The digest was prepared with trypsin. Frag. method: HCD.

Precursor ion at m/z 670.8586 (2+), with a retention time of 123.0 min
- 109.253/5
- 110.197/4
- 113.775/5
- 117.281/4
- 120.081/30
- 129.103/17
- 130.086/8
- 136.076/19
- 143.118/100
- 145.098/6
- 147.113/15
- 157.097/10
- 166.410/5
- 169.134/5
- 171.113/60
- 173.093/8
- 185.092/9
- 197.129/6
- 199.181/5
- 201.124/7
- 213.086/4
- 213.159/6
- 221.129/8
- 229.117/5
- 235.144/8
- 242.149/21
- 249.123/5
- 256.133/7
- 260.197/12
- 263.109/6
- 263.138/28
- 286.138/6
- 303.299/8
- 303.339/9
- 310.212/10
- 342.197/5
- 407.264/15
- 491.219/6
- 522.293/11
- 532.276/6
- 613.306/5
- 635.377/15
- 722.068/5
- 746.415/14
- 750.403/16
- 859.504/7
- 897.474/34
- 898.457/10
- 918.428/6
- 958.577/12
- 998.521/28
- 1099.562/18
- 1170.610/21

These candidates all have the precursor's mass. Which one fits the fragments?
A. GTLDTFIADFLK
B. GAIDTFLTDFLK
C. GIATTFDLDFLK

Choice C, GIATTFDLDFLK.

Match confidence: 99%
Matched peaks: 147.113 y1, 260.197 y2, 407.264 y3, 522.293 y4, 635.377 y5, 750.403 y6, 897.474 y7, 998.521 y8, 1099.562 y9, 1170.610 y10, 171.113 b2, 242.149 b3, 129.103 y1-H2O, 130.086 y1-NH3, 143.118 a2, 145.098 internal AT-CO, 173.093 internal AT, 201.124 internal DL-CO, 221.129 internal TF-CO, 229.117 internal DL, 249.123 internal TF, 120.081 imm(F)